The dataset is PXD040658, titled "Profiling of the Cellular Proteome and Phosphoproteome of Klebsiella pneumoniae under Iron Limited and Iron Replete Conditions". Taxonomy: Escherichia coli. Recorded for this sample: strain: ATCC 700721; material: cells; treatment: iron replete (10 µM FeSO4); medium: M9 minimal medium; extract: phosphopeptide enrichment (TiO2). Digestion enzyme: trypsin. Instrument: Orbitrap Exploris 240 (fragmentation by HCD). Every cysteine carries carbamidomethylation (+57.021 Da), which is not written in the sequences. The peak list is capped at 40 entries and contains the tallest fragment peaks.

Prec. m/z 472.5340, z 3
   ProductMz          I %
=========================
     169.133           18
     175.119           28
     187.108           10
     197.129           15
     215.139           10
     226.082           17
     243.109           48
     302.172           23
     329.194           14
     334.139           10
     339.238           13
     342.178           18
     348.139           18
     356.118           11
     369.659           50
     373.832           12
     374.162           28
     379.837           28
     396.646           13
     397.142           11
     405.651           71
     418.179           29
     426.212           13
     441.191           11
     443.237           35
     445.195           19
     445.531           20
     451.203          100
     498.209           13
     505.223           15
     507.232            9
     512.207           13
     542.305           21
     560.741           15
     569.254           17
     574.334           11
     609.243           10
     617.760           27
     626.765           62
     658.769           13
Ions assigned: nothing assigned
Best candidate: unidentified